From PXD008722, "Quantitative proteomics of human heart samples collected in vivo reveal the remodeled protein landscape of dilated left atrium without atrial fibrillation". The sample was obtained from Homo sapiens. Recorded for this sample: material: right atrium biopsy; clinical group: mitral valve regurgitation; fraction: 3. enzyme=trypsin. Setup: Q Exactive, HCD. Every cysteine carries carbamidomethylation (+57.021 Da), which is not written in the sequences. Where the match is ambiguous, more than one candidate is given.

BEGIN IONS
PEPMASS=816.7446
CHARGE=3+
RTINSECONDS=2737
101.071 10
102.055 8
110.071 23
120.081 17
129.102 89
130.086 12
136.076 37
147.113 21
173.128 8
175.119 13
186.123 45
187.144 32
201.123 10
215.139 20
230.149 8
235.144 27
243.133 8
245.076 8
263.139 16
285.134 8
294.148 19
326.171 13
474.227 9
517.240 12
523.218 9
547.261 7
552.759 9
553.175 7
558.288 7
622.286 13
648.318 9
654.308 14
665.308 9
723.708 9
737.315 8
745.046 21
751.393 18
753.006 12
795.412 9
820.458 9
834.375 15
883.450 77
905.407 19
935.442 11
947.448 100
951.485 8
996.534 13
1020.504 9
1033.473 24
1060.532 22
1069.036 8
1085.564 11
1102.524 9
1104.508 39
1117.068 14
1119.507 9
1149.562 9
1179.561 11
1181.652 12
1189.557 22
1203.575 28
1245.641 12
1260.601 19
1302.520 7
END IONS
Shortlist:
1) VYFHTDAAQAVGKIPLDVNDM(+15.99)K [very strong]
Chemical formula: C109H170N28O34S | Theoretical neutral mass: 2447.2155 Da | Mass error: -1.4 ppm | Intensity explained: 75% | Cleavages seen: 16 of 21 | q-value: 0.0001 | From protein: Cysteine desulfurase (NFS1, Q9Y697) | Species: Homo sapiens | Measured neutral mass: 2447.212 Da | Order taken from the database: V1-Y2, F3-H4, D6-A7, P15-L16, N19-D20
Ions assigned: 147.11 -> y1; 294.15 -> y2; 523.22 -> y4; 622.29 -> y5; 737.32 -> y6; 947.45 -> y8; 474.23 -> y8(2+); 1060.53 -> y9; 1245.64 -> y11; 951.49 -> y18(2+); 263.14 -> b2; 547.26 -> b4; 648.32 -> b5; 834.38 -> b7; 905.41 -> b8; 1033.47 -> b9; 517.24 -> b9(2+); 1104.51 -> b10; 552.76 -> b10(2+); 1203.58 -> b11; 1260.60 -> b12; 751.39 -> b14(2+); 129.10 -> y1-18; 130.09 -> y1-17; 230.15 -> y2-64; 558.29 -> y5-64; 883.45 -> y8-64; 996.53 -> y9-64; 1181.65 -> y11-64; 1069.04 -> b20-18(2+); 235.14 -> a2; 795.41 -> prec-64(3+); 186.12 -> internal GK; 285.13 -> internal FH; 326.17 -> internal PLD; 654.31 -> internal PLDVND; 101.07 -> immonium Q; 110.07 -> immonium H; 120.08 -> immonium F; 136.08 -> immonium Y